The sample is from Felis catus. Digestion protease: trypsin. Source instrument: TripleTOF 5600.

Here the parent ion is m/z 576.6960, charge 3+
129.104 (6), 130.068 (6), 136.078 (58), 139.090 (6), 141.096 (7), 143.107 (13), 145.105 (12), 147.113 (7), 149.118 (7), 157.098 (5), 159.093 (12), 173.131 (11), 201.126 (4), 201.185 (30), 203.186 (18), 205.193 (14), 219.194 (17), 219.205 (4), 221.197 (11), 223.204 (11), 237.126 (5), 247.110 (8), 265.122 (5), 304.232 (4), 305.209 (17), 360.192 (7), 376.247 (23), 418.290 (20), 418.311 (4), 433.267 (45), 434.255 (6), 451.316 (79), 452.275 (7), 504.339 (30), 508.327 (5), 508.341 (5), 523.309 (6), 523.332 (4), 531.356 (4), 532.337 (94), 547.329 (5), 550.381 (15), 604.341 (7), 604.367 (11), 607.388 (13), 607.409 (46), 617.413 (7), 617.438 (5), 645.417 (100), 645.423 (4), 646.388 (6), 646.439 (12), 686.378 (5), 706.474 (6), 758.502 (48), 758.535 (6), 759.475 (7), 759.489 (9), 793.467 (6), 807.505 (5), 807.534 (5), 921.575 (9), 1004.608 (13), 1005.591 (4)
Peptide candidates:
#1 [iTRAQ8plex]-AGVLLYTVGVK[iTRAQ8plex]: 0.99
PTMs: an iTRAQ 8-plex tag on the N-terminus and an iTRAQ 8-plex tag on K11 | Monoisotopic mass: 1727.0807 Da | Intensity explained: 50% | From protein: Collagen alpha-4(VI) chain-like (COL6A3, A0ABI7ZRI3) | Location: 161-171 | Taxon: Felis catus
Annotated peaks:
y(1): 451.316
y(2): 550.381
y(3): 607.409
y(4): 706.474
y(5): 807.534
b(1): 376.247
b(2): 433.267
b(3): 532.337
b(4): 645.423
b(5): 758.502
b(6): 921.575
b(7)-H2O: 1004.608
a(3): 504.339
int GV: 157.098
immonium Y: 136.078
cleaved tag: 305.209